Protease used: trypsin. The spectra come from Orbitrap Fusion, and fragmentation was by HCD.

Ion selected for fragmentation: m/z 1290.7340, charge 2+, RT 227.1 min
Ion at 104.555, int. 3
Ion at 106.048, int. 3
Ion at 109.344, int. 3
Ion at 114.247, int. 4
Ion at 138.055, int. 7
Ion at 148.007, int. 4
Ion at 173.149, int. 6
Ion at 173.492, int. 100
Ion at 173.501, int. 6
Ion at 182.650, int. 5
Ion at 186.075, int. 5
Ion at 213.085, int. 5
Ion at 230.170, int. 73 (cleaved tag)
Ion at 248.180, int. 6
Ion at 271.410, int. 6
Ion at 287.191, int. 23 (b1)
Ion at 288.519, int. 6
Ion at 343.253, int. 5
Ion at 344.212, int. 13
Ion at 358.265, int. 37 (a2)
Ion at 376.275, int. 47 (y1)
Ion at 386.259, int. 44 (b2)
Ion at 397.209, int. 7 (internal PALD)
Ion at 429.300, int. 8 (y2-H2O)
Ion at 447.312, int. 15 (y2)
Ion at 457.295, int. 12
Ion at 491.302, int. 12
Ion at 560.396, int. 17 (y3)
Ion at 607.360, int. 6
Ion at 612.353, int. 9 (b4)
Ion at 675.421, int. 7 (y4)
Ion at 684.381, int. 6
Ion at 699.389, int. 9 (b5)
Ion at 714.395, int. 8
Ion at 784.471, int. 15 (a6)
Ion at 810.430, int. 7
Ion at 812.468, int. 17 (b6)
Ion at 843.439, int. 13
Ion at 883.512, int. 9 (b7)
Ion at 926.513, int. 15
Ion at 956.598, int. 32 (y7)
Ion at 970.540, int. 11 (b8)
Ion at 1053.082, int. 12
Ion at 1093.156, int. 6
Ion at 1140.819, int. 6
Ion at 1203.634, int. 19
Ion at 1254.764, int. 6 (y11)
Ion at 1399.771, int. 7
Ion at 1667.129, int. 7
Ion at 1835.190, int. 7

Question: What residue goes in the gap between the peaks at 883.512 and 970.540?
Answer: Gap of 87.028 observed, consistent with residue mass 87.032 for serine (S).

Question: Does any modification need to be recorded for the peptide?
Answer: Yes, it bears a TMT 6/10/11-plex tag on the N-terminus and a TMT 6/10/11-plex tag on K23.

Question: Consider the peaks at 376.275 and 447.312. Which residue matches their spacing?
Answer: Difference 71.037, in line with alanine (A) (residue mass 71.037).

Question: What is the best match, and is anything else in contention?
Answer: (tmt)-GVPESLASVEGAGAGLPALDLAK(tmt), almost certain

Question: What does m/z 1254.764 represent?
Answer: That's y11 at m/z 1254.764, in other words the last 11 residues (GAGLPALDLAK), charge 1+.

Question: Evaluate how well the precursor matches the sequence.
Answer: The calculated m/z equals 1290.7361; accordingly, the error equals -1.6 ppm.

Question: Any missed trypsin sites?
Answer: The peptide contains none.